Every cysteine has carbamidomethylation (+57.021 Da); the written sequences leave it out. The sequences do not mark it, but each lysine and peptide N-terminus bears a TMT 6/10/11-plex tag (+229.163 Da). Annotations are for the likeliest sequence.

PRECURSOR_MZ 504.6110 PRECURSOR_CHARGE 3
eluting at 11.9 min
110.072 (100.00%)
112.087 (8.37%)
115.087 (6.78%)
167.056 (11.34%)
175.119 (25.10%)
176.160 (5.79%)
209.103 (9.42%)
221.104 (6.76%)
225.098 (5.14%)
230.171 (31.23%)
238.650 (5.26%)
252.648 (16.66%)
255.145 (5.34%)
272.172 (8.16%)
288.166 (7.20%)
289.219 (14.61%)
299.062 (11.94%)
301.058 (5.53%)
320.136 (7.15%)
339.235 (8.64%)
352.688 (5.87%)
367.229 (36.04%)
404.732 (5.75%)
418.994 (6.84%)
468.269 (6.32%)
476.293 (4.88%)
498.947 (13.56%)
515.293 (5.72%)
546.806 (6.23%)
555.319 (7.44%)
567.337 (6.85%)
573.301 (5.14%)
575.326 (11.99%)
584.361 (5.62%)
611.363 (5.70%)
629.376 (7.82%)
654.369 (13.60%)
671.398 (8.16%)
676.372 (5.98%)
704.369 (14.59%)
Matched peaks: 175.119 -> y1 +R, 272.172 -> y2 +P, 584.361 -> y5 +VGR, 671.398 -> y6 +S, 404.732 -> y7²⁺ +H, 573.301 -> y10²⁺ +HAE, 367.229 -> b1 +H, 252.648 -> b2²⁺ +H, 575.326 -> b3 +A, 288.166 -> b3²⁺, 704.369 -> b4 +E, 352.688 -> b4²⁺, 255.145 -> y2-NH3, 468.269 -> y4-NH3, 567.337 -> y5-NH3, 654.369 -> y6-NH3, 339.235 -> a1, 476.293 -> a2, 676.372 -> a4, 209.103 -> internal HA, 225.098 -> internal HS, 110.072 -> immonium H, 112.087 -> immonium R-NH3, 230.171 -> whole tag
Matches:
1. HHAEHSVGRPR (prob. 99%)
Molecular formula: C61[13C]4H103N24[15N]O17
Share of listed intensity explained: 73%
Bonds covered: 8 of 10
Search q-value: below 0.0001
From protein: Fibronectin (Fn1, P11276)
Residues: 1482-1492
Observed mass: 1510.811 Da
Residues the ladder does not order: V7-R9

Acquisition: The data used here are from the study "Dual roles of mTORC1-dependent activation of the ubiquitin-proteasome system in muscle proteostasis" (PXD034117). The origin of the sample is Mus musculus. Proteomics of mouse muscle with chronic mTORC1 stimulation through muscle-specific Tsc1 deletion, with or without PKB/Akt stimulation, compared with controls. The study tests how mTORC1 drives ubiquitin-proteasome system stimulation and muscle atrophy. Conditions of this sample: material: skeletal muscle. Digested with trypsin. Recorded on Q Exactive HF.